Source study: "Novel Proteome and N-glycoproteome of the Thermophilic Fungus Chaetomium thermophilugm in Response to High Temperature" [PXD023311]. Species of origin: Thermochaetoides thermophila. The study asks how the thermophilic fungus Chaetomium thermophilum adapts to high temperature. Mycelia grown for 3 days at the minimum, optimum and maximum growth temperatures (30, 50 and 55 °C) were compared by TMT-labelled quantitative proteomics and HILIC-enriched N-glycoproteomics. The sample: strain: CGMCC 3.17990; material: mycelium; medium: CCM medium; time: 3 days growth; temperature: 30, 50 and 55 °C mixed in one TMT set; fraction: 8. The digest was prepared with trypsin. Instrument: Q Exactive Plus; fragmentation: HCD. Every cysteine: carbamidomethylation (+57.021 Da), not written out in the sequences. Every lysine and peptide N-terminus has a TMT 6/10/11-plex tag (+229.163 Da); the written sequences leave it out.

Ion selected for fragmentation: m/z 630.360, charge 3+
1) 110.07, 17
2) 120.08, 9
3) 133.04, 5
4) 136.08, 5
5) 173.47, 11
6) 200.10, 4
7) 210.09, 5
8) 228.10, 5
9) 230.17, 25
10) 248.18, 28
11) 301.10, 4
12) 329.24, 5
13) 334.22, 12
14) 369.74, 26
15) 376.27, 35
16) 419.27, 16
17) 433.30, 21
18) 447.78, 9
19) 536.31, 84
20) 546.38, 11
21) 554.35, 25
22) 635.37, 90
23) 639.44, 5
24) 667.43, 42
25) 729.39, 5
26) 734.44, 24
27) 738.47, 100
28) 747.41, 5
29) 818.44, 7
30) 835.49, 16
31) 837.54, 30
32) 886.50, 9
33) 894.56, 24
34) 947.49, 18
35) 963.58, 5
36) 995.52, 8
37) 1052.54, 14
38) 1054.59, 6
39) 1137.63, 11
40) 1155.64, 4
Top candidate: VGPALAVGCTVVCK
ID confidence: very strong
Other possibilities: none in contention
Modifications: only the fixed ones; Monoisotopic mass: 1888.0680 Da; Matched intensity: 71%; Backbone bonds with an ion: 11 of 13; Protein: Succinate-semialdehyde dehydrogenase (CTHT_0073510, G0SHV5); Residues: 171-184; Species: Chaetomium thermophilum
Matched peaks: 376.27 -> y1, 536.31 -> y2, 635.37 -> y3, 734.44 -> y4, 835.49 -> y5, 995.52 -> y6, 1052.54 -> y7, 329.24 -> b1, 554.35 -> b4, 667.43 -> b5, 738.47 -> b6, 837.54 -> b7, 894.56 -> b8, 1054.59 -> b9, 1155.64 -> b10, 1137.63 -> b10-18, 639.44 -> a5, 133.04 -> imm(C(cam)), 230.17 -> cleaved tag